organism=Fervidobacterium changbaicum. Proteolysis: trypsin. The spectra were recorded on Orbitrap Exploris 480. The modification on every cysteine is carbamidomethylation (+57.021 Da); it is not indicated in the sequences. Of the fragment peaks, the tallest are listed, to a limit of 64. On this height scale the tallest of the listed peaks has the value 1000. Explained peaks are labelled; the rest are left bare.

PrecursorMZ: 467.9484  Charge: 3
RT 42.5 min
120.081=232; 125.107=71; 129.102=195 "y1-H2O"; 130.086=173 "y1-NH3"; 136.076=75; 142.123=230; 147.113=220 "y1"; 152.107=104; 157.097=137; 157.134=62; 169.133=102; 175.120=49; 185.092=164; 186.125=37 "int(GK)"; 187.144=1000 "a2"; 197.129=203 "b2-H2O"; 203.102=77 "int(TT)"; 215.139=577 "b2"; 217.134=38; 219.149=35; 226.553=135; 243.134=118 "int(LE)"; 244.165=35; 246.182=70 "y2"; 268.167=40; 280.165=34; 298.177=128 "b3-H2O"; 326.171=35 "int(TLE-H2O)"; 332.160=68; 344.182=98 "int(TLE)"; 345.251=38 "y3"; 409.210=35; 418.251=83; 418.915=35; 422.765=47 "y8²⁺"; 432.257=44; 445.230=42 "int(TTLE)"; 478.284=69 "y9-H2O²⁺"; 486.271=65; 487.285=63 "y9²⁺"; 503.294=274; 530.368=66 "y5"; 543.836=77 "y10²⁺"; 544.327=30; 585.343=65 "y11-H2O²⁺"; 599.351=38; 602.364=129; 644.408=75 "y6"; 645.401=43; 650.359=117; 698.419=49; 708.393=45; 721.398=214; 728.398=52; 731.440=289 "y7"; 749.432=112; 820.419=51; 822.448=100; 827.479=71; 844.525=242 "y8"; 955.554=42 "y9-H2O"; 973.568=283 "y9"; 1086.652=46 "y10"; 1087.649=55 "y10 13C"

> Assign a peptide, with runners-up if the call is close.
LTTLELSNGKVVK - 99%
Likely co-fragmented peptide: SPFVASGIR, 2+, precursor 467.26. Ions: y1 175.120, b2 185.092, b3 332.160, y4 432.257, y5 503.294, y6 602.364, y7 749.432